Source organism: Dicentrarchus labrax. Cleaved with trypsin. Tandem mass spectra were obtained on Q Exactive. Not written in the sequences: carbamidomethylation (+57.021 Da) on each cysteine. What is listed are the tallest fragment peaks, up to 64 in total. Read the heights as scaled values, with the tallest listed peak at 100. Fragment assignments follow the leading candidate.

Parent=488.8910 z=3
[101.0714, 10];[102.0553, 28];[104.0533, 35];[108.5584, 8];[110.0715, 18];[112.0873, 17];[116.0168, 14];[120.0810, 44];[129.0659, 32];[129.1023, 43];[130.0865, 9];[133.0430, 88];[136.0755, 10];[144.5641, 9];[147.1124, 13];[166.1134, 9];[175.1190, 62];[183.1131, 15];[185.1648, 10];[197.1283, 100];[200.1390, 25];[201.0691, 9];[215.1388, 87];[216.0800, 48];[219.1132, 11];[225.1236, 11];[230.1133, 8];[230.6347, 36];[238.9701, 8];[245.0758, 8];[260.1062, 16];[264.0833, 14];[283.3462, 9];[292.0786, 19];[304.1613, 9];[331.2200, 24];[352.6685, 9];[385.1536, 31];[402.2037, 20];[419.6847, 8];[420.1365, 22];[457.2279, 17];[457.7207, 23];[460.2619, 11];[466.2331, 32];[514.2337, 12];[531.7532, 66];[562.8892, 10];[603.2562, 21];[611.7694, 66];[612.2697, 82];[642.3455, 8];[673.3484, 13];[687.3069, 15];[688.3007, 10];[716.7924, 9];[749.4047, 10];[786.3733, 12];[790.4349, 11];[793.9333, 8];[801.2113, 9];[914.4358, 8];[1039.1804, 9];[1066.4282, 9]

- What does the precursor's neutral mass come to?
  1463.651 Da, the result of (m/z minus 1.00728) times 3.

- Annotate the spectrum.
  175.12 is y1+ +R, 331.22 is y2+ +R, 166.11 is y2++, 460.26 is y3+ +E, 230.63 is y3++, 352.67 is y5++ +ED, 402.20 is y6++ +V, 466.23 is y7++ +Q, 531.75 is y8++ +M, 611.77 is y9++ +C, 687.31 is y5-NH3+, 786.37 is y6-NH3+, 914.44 is y7-NH3+, 457.23 is y7-H2O++, 457.72 is y7-NH3++, 603.26 is y9-NH3++, 225.12 is b2-H2O+, 385.15 is b3-H2O+, 102.06 is a1+, 215.14 is a2+, 245.08 is internal ED, 260.11 is internal MQ, 264.08 is internal CM-CO, 292.08 is internal CM, 420.14 is internal CMQ, 101.07 is imm. Q, 104.05 is imm. M, 112.09 is imm. R-NH3, 133.04 is imm. C(cam), 612.27 is y9++ M+1

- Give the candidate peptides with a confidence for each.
  EICMQVEDERR [99%]

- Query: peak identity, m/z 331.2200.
  m/z 331.2200 is labelled y2+, which refers to the last 2 residues (RR), charge 1+.